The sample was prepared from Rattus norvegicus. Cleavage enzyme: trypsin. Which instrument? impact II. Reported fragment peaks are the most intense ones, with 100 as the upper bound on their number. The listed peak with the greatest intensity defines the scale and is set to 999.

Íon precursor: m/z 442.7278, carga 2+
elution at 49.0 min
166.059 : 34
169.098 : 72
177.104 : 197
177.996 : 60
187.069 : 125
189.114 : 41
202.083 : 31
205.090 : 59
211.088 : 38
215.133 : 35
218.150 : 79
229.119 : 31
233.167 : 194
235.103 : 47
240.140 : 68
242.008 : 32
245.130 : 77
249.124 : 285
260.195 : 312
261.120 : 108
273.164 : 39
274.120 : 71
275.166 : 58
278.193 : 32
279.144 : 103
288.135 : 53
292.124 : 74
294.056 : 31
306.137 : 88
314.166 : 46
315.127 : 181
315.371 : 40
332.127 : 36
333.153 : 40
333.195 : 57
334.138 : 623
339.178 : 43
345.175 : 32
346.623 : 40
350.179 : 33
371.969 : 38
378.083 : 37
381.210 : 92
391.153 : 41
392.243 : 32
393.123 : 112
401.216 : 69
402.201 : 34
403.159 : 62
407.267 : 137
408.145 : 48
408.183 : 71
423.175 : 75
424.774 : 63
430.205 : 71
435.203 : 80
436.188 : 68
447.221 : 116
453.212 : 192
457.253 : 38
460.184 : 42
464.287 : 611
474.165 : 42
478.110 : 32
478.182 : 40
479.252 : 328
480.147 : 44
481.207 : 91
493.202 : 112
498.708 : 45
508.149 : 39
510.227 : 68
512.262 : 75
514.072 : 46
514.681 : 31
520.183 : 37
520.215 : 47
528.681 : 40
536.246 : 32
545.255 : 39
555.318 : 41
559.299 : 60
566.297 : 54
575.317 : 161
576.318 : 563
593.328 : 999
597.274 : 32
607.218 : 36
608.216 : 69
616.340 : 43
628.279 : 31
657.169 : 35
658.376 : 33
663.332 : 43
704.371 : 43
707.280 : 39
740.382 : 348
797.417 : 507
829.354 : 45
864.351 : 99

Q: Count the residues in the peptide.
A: Peptide length = 8 residues.

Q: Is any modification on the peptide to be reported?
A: None to report.

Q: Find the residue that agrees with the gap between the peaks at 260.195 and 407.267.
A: The gap amounts to 147.072; the matching residue is phenylalanine (F) at residue mass 147.068.

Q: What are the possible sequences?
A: SGFEGFIK 0.98

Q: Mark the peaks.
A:
y2	260.195
y3	407.267
y4	464.287
y5	593.328
y7	797.417
b3	292.124
y5-H2O	575.317
b3-H2O	274.120
b4-H2O	403.159
b5-H2O	460.184
int(GFE)	334.138
int(EGFI)	447.221
int(FEGF)	481.207